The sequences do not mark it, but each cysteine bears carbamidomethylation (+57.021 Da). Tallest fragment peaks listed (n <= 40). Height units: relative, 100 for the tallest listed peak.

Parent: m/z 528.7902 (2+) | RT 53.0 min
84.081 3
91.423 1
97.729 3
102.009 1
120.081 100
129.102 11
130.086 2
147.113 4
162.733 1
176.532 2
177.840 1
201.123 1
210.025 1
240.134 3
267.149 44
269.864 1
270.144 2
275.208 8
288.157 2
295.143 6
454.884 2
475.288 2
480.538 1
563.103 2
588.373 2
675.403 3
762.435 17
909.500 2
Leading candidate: FFSSLAEKK, probability 99%
Chemical formula: C50H77N11O14 | Theoretical neutral mass: 1055.5651 Da | Mass error: +0.7 ppm | Intensity explained: 91% | Bonds covered: 7 of 8 | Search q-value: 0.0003 | Protein match: Large ribosomal subunit protein uL15/eL18 domain-containing protein (CHLRE_02g115200v5, A8I2T0) | Protein positions: 127-135 | Observed mass: 1055.566 Da
Marked peaks: imm K-NH3 (84.081) | imm F (120.081) | y1-H2O+ (129.102) | y1-NH3+ (130.086) | y1+ (147.113) | int. SL (201.123) | a2+ (267.149) | int. SSL-H2O (270.144) | y2+ (275.208) | int. SSL (288.157) | b2+ (295.143) | y4+ (475.288) | y5+ (588.373) | y6+ (675.403) | y7+ (762.435) | y8+ (909.500)

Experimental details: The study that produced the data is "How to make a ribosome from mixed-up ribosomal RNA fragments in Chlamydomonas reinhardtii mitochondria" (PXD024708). Sample: Chlamydomonas reinhardtii. The study characterises the mitochondrial ribosome of the green alga Chlamydomonas reinhardtii by biochemistry, cryo-EM, cryo-ET and amiRNA knockdowns. Mitoribosomes were isolated from purified mitochondria by sucrose density gradients, and gradient fractions were analysed by nanoLC-MS/MS to identify their protein composition. Only one run is deposited here. Cleaved with trypsin. Spectra were acquired on Q Exactive.